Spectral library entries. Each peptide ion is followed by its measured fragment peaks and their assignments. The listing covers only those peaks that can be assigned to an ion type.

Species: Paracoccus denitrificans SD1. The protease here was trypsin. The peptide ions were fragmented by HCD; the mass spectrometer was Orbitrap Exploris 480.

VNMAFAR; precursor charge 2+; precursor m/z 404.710
72.082/100 imm(V)
87.056/4 imm(N)
104.053/5 imm(M)
112.087/2 imm(R-NH3)
120.081/35 imm(F)
158.092/4 y1-NH3
175.119/18 y1
186.124/8 a2
191.118/10 int(AF-CO)
197.092/11 b2-NH3
214.118/27 b2
219.113/5 int(AF)
229.130/4 y2-NH3
246.156/7 y2
328.131/6 b3-NH3
376.199/4 y3-NH3
393.224/21 y3
464.262/24 y4
595.302/35 y5
692.317/5 y6-NH3
709.345/16 y6
Reliability: 99%

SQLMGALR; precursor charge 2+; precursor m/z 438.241
84.045/2 imm(Q-NH3)
86.097/27 imm(L/I)
101.071/1 imm(Q)
104.053/5 imm(M)
157.134/2 int(AL-CO)
175.119/14 y1
185.128/1 int(AL)
188.103/6 a2
198.087/3 b2-H2O
199.071/10 b2-NH3
216.098/100 b2
242.150/1 int(QL)
271.176/4 y2-NH3
288.201/2 y2
312.154/6 b3-NH3
329.182/16 b3
359.240/3 y3
373.190/3 int(QLM)
399.233/1 y4-NH3
416.261/40 y4
530.277/3 y5-NH3
547.302/58 y5
643.360/2 y6-NH3
660.386/85 y6
771.419/10 y7-NH3
Reliability: 99%

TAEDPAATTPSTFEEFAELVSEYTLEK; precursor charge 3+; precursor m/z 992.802
215.139/4 int(TL)
217.082/3 int(SE)
219.114/3 int(FA)
240.134/6 int(PAA)
243.133/4 int(EL)
258.145/5 y2-H2O
276.154/13 y2
277.119/5 int(FE)
348.156/12 int(EFA)
355.162/4 int(DPAA)
389.239/14 y3
417.161/21 b4
490.289/29 y4
562.250/6 int(PSTFE)
585.248/17 b6
638.273/3 b7-H2O
653.350/25 y5
656.285/41 b7
691.290/18 int(PSTFEE)
739.322/12 b8-H2O
757.336/57 b8
782.392/31 y6
840.369/20 b9-H2O
858.382/43 b9
869.425/100 y7
968.492/66 y8
1081.578/39 y9
1125.504/5 b12-H2O
1210.616/35 y10
1281.656/30 y11
1290.581/10 b13
1419.625/5 b14
1420.631/6 b14 13C
1530.660/5 b15-H2O
1548.683/21 b15
1557.762/5 y13
Reliability: 99%

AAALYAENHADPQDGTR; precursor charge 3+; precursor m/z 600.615
136.076/18 imm(Y)
143.081/67 b2
157.134/24 int(AL-CO)
175.119/9 y1
185.128/9 int(AL)
207.112/3 int(YA-CO)
214.119/73 b3
235.107/4 int(YA)
249.160/3 int(LY-CO)
256.166/3 int(AAL)
277.155/3 int(LY)
299.208/12 a4
324.129/3 int(HAD)
327.203/8 b4
333.188/34 y3
337.166/3 y6²⁺
348.192/4 int(ALY)
419.229/4 int(AALY)
448.217/8 y4
498.730/11 y9²⁺
547.239/3 y10-NH3²⁺
555.750/11 y10²⁺
576.270/3 y5
620.270/11 y11²⁺
647.281/3 y12-NH3²⁺
655.789/33 y12²⁺
673.325/100 y6
728.811/11 y13-NH3²⁺
737.321/62 y13²⁺
793.863/22 y14²⁺
794.362/24 y14²⁺ 13C
820.870/3 y15-NH3²⁺
829.381/16 y15²⁺
859.388/26 y8
996.447/10 y9
1110.492/3 y10
Reliability: 99%

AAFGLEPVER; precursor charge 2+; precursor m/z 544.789
86.097/66 imm(L/I)
115.087/14 a2
120.081/100 imm(F)
143.081/13 b2
143.118/5 int(GL-CO)
171.113/8 int(GL)
175.119/15 y1
177.102/3 int(FG-CO)
197.128/2 int(PV)
205.097/9 int(FG)
215.138/2 int(LE-CO)
243.133/4 int(LE)
276.134/4 int(AFG)
290.149/4 b3
300.156/2 int(GLE)
347.171/6 b4
447.225/2 int(FGLE)
473.753/2 y8²⁺
483.259/3 y4-NH3
500.282/50 y4
611.316/3 y5-H2O
629.325/25 y5
742.408/12 y6
799.430/41 y7
946.498/13 y8
Reliability: 99%